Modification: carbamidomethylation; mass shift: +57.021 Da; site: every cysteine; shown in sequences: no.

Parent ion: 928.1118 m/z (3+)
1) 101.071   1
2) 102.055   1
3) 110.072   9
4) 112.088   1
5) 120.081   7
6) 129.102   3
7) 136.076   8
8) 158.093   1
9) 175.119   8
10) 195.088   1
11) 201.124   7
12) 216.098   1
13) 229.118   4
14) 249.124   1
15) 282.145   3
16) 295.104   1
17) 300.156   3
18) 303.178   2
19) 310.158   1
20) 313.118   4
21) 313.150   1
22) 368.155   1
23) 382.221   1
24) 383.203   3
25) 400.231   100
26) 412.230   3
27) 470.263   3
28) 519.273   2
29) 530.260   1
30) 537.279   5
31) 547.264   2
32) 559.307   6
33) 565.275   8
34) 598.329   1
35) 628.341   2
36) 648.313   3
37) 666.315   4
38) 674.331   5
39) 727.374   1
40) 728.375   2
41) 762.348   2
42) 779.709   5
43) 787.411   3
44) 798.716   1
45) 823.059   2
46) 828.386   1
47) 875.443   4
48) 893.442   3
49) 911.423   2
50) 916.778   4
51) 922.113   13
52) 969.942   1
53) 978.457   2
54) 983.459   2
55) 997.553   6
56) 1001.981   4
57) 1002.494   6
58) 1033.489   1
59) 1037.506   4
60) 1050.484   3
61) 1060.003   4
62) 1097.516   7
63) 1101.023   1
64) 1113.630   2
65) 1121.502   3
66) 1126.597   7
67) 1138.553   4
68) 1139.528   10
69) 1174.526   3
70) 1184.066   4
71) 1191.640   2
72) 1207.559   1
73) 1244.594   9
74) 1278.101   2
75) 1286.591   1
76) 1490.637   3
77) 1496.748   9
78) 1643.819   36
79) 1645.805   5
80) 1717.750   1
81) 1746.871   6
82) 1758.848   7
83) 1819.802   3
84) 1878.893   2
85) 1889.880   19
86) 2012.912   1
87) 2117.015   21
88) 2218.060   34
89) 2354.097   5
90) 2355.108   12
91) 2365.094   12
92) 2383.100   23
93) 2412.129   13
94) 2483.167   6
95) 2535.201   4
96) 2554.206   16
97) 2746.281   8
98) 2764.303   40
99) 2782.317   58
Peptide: EVAAGHTNIMDFPSADEIRVNDPAGR
Confidence: very high, 99%
Could also be: none close
Modified residues: none; Elemental formula: C117H184N36O41S; Protein: Kinesin-like protein (Tb10.61.1750, Q388B7); Protein's organism: Trypanosoma brucei; Observed mass: 2781.314 Da; Order not shown by the fragments: E1-V2, P13-D16, I18-R19, V20-D22, A24-G25
Annotation: 400.23 [y4], 2782.32 [prec], 1643.82 [y15], 2218.06 [y20], 2383.10 [b22], 2117.02 [y19], 1889.88 [y17], 2554.21 [y24], 2412.13 [y22], 922.11 [prec-18^3], 2355.11 [y21], 2365.09 [b22-18], 1139.53 [b11], 110.07 [immonium H], 1496.75 [y14], 175.12 [y1], 565.28 [b6], 1126.60 [y10], 1758.85 [y16], 201.12 [a2], 120.08 [immonium F], 2483.17 [y23], 997.55 [y9], 537.28 [a6], 1001.98 [y18^2], 666.32 [b7], 875.44 [b9-18], 229.12 [b2], 300.16 [b3], 893.44 [b9], 1121.50 [b11-18], 648.31 [b7-18], 282.15 [b3-18], 1050.48 [y19-17^2], 383.20 [y4-17], 762.35 [b8-18], 547.26 [b6-18], 728.38 [y7], 303.18 [y3], 195.09 [int. GH], 158.09 [y1-17], 112.09 [immonium R-17], 382.22 [y4-18], 249.12 [y5-18^2], 1101.02 [y20-17^2], 1286.59 [b12], 216.10 [int. TN], 102.06 [a1]

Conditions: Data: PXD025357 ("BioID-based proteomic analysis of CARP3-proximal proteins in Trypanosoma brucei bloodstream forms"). Sampled organism(s): Trypanosoma brucei. Digest: trypsin. The instrument used was Q Exactive. Where isotope peaks gave a fragment's charge, it was converted to its singly charged m/z.